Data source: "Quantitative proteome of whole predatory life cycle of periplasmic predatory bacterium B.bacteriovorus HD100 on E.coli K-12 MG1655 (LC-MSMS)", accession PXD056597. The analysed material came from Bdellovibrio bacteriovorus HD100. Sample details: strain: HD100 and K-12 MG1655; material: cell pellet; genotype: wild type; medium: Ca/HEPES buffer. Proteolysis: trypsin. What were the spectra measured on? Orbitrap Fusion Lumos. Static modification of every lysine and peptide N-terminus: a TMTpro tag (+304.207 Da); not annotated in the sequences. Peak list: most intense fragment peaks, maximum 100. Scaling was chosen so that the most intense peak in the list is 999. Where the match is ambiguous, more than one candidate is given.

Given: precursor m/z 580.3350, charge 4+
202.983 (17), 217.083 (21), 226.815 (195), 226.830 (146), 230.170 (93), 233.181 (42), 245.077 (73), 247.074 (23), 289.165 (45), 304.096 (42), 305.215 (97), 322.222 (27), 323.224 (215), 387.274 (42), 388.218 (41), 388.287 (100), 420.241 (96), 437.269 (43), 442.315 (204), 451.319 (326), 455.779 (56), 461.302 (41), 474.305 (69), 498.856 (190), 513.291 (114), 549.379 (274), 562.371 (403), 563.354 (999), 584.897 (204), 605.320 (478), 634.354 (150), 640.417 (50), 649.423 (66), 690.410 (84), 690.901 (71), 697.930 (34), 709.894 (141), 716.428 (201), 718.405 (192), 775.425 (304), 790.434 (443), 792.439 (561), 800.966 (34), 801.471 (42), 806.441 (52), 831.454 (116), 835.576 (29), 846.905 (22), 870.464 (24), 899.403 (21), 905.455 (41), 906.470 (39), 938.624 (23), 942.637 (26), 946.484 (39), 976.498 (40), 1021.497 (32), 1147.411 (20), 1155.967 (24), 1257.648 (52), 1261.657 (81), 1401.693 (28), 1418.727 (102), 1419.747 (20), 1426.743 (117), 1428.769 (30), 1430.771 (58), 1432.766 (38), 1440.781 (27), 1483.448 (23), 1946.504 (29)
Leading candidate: DQGLGMDEATLKK - 0.99
Modified residues: only the fixed ones
Elemental formula: C82[13C]21H175N19[15N]6O31S
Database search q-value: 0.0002
Organism: Bdellovibrio bacteriovorus
Measured neutral mass: 2317.311 Da
Order not shown by the fragments: Q2-G3
Fragment ions:
  304.096 int GMD
  305.215 cleaved tag
  420.241 b1
  442.315 y2^2
  451.319 y1
  498.856 y3^2
  549.379 y4^2
  584.897 y5^2
  605.320 b3
  640.417 y6-H2O^2
  649.423 y6^2
  690.410 a4
  697.930 y7-H2O^2
  718.405 b4
  775.425 b5
  800.966 y9^2
  801.471 y9^2+i
  906.470 b6
  1021.497 b7